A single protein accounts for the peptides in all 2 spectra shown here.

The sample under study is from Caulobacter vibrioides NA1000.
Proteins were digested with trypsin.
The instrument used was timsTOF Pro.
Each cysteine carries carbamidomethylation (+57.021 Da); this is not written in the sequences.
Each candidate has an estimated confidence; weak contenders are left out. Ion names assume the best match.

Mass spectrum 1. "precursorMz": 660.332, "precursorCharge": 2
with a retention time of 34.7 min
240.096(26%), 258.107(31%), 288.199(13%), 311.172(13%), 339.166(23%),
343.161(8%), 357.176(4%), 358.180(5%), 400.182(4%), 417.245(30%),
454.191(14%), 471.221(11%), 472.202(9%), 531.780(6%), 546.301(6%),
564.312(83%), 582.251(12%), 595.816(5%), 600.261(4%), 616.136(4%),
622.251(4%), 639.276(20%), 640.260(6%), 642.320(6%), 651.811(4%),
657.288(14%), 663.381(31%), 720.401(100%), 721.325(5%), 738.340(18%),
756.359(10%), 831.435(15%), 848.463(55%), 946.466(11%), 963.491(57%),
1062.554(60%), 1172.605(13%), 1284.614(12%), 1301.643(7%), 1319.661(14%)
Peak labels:
- y2, 288.20
- y3, 417.25
- y4, 564.31
- y5, 663.38
- y6, 720.40
- y7, 848.46
- y8, 963.49
- y9, 1062.55
- y9²⁺, 531.78
- y10²⁺, 595.82
- b2, 258.11
- b3, 357.18
- b4, 472.20
- b5, 600.26
- b6, 657.29
- b7, 756.36
- y4-H2O, 546.30
- y7-NH3, 831.44
- y8-NH3, 946.47
- y10-H2O, 1172.61
- b2-H2O, 240.10
- b3-H2O, 339.17
- b4-H2O, 454.19
- b5-H2O, 582.25
- b6-H2O, 639.28
- b6-NH3, 640.26
- b7-H2O, 738.34
- parent-NH3²⁺, 651.81
- parent, 1319.66
- internal QVD, 343.16
- internal VDQG, 400.18
- internal QVDQ, 471.22
Possible sequences: {"EQVDQGVFEIR": "99%"}

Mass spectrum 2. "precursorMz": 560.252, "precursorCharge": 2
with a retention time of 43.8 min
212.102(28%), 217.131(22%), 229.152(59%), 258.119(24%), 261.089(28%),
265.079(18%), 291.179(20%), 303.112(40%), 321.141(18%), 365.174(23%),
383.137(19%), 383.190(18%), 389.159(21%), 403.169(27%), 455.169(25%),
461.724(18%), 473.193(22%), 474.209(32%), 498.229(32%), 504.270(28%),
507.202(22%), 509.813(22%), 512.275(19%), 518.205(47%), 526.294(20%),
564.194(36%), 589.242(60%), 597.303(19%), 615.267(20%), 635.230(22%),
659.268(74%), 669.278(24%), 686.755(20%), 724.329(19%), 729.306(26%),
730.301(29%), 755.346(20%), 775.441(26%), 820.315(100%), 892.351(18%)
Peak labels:
- y2, 229.15
- b2, 258.12
- b3, 389.16
- b4, 518.21
- b5, 589.24
- b7, 820.32
- internal AAC, 303.11
Possible sequences: {"AWMEAACAPL": "99%"}

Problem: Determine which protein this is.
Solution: Xaa-pro aminopeptidase (CCNA_01593, A0A0H3C8H0).

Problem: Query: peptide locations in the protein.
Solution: EQVDQGVFEIR (87-97), AWMEAACAPL (594-603).

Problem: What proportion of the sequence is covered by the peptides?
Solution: The covered part amounts to 21 of 603 residues (3%).